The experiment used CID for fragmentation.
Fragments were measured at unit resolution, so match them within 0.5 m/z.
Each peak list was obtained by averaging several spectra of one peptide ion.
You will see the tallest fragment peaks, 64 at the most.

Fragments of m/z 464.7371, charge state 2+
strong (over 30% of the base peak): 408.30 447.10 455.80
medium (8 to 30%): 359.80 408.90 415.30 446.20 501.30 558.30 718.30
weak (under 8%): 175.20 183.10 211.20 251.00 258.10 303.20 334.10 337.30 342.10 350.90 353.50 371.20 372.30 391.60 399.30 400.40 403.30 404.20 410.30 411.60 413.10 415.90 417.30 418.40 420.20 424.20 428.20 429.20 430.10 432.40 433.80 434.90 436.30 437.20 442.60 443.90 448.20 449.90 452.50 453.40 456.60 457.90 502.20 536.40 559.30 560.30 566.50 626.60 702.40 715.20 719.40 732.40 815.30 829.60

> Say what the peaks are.
183.10 a2, 303.20 y2, 359.80 y6^2+, 371.20 b3, 372.30 b3 isotope, 408.30 y7^2+, 428.20 b4, 455.80 precursor-H2O^2+, 501.30 y4, 502.20 y4 isotope, 558.30 y5, 559.30 y5 isotope, 718.30 y6, 719.40 y6 isotope, 815.30 y7

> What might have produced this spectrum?
LPC[Carbamidomethyl]GPTQR
Confidence: 99%

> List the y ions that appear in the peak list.
y2, y4, y5, y6 and y7.

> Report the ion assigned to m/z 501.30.
The identity of the m/z 501.30 peak is y4: the last 4 residues (PTQR), charge 1+.